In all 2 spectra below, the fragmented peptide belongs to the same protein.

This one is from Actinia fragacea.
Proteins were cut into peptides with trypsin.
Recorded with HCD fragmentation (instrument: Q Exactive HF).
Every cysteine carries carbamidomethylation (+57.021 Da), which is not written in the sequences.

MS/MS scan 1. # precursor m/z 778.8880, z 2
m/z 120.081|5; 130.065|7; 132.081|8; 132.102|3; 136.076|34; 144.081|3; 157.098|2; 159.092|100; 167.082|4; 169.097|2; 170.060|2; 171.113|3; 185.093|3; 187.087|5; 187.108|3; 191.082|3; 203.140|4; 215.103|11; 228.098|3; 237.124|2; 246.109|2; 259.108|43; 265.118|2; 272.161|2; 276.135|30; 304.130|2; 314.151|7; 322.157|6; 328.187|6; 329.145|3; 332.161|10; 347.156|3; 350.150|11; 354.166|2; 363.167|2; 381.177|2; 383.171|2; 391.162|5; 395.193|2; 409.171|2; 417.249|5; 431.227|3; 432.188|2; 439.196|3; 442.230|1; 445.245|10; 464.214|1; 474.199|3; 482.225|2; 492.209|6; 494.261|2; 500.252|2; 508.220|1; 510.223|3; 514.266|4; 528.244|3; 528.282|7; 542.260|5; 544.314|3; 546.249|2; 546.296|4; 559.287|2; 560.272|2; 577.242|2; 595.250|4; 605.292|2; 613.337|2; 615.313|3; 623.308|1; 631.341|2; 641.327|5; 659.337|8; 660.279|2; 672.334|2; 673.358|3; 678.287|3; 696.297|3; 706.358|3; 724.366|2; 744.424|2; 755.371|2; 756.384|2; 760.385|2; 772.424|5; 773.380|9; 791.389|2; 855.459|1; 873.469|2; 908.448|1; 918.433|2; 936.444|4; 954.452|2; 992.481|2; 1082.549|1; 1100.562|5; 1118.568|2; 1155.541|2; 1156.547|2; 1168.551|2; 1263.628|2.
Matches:
- VDLPSFLTSGTYWA (confidence 99%)
Ion assignments:
276.14	y2
439.20	y3
215.10	b2
328.19	b3
659.34	b6
772.42	b7
873.47	b8
1118.57	b11
494.26	b5-H2O
641.33	b6-H2O
855.46	b8-H2O
1100.56	b11-H2O
1263.63	b12-H2O
187.11	a2
631.34	a6
744.42	a7
157.10	internal-PS-CO
167.08	internal-PS-H2O
185.09	internal-PS
228.10	internal-TSG-H2O
237.12	internal-TY-CO
246.11	internal-TSG
265.12	internal-TY
314.15	internal-PSF-H2O
322.16	internal-YW-CO
332.16	internal-PSF
347.16	internal-TSGT
350.15	internal-YW
409.17	internal-SGTY
445.25	internal-LPSF
508.22	internal-GTYW
120.08	Imm-F
136.08	Imm-Y
159.09	Imm-W

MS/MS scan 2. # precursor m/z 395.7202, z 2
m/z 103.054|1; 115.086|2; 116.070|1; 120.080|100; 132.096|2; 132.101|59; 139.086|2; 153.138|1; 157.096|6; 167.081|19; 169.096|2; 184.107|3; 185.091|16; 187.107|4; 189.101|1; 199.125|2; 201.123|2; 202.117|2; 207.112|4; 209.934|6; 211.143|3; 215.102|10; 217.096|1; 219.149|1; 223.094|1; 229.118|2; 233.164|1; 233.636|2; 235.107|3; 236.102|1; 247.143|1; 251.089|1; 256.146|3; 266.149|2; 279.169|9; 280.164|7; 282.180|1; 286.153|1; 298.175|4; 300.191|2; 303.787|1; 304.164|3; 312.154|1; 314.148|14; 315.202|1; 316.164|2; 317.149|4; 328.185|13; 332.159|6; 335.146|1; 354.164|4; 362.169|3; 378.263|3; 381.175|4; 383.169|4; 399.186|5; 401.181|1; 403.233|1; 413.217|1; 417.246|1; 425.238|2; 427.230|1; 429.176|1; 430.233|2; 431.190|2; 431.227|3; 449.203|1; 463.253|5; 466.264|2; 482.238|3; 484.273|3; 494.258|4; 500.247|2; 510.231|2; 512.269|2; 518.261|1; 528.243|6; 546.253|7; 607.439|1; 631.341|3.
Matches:
- VDLPSFL (confidence 90%)
Ion assignments:
132.10	y1
279.17	y2
463.25	y4
215.10	b2
328.19	b3
425.24	b4
512.27	b5
494.26	b5-H2O
187.11	a2
300.19	a3
484.27	a5
157.10	internal-PS-CO
167.08	internal-PS-H2O
185.09	internal-PS
201.12	internal-DL-CO
207.11	internal-SF-CO
211.14	internal-LP
217.10	internal-SF-H2O
229.12	internal-DL
235.11	internal-SF
280.16	internal-LPS-H2O
298.18	internal-LPS
314.15	internal-PSF-H2O
332.16	internal-PSF
120.08	Imm-F

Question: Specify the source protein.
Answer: Ganglioside GM2 activator-like (LOC116307943, A0A6P8J8N3, Actinia tenebrosa).

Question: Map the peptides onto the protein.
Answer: VDLPSFL (136-142), VDLPSFLTSGTYWA (136-149).

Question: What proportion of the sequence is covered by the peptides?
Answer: Coverage by residue: 14 of 172 (8%).